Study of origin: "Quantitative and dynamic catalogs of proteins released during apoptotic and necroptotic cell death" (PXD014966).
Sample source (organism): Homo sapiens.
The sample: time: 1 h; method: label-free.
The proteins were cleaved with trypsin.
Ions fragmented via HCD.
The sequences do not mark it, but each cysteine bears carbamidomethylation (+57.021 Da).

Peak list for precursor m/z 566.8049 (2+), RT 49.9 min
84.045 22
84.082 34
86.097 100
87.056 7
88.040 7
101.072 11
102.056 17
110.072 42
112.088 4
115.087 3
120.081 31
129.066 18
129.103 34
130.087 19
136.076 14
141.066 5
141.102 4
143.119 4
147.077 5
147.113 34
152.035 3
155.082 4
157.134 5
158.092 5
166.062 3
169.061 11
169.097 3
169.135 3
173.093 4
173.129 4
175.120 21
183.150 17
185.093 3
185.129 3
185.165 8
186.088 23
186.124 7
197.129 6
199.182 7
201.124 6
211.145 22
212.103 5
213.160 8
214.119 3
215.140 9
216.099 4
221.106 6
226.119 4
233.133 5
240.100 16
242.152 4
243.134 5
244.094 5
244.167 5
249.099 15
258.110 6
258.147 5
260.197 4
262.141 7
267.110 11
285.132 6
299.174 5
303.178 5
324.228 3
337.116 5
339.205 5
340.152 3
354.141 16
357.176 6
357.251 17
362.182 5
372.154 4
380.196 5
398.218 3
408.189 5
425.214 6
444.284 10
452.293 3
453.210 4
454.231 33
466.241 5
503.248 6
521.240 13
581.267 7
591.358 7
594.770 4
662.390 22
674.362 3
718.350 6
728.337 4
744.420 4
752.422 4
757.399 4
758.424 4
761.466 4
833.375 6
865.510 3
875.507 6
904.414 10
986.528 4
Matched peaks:
ion	m/z
Imm-L/I	86.097
y1-H2O	129.103
y1	147.113
Imm-K-NH3	84.082
Imm-F	120.081
Imm-E-H2O	84.045
y6	662.390
y1-NH3	130.087
a1	102.056
y3	357.251
b3-H2O	354.141
b2-H2O	240.100
Imm-Q	101.072
y4	444.284
Imm-N	87.056
y5	591.358
b2	258.110
y8	875.507
y9-NH3	986.528
y2	260.197
b4-H2O	453.210
y7	761.466
b3	372.154
Sequences that fit:
- EQNVAFSPLK	secure
Modifications: none
Molecular formula: C51H81N13O16
Mass error: +2.5 ppm
Share of listed intensity explained: 44%
Bond coverage: 8 of 9
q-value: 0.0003
Protein: Dihydropyrimidine dehydrogenase [NADP(+)] (DPYD, Q12882)
Protein positions: 899-908
Organism: Homo sapiens